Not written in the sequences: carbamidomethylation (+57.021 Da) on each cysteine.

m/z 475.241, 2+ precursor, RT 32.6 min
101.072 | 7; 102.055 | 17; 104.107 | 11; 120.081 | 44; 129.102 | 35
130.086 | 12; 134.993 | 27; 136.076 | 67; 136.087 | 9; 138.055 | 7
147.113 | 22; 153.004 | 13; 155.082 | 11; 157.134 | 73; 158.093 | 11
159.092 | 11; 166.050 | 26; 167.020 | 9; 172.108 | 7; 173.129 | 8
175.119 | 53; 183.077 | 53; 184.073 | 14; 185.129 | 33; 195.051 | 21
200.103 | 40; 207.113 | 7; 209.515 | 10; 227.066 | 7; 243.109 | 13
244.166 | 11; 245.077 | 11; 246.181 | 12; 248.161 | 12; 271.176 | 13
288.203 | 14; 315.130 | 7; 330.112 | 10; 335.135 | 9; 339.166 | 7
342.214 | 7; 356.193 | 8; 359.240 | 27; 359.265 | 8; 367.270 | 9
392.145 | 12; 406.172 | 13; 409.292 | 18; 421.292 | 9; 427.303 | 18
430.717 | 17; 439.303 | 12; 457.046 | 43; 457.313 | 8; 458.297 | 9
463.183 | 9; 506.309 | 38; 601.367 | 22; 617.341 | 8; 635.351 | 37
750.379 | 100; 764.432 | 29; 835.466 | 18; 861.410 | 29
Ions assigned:
750.379,y6
183.077,b2-NH3
175.119,y1
120.081,imm. F
200.103,b2
506.309,y4
635.351,y5
861.410,y7-NH3
359.240,y3
102.055,imm. E
430.717,y7-H2O 2+
288.203,y2
271.176,y2-NH3
392.145,int(DEF)
158.093,y1-NH3
463.183,int(DEFA)
617.341,y5-H2O
315.130,b3
342.214,y3-NH3
101.072,imm. Q
172.108,a2
Best match: AQDEFALR (confidence 99%)
Theoretical neutral mass: 948.4665 Da
Intensity explained: 43%
Bond coverage: 6 of 7
Observed mass: 948.467 Da
Order taken from the database: A1-Q2
Probably co-isolated: LAYGNALVK, charge 2, m/z 474.78; its peaks: y1 147.113, b2 185.129, y2 246.181, y3 359.265, y6 601.367, y7 764.432, y8 835.466

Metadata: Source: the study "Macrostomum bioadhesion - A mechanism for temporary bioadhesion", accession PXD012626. The sample analysed here came from Macrostomum lignano. Sample conditions: strain: DV1. Peptides were generated by digestion with trypsin. Run on Q Exactive, fragmented with HCD.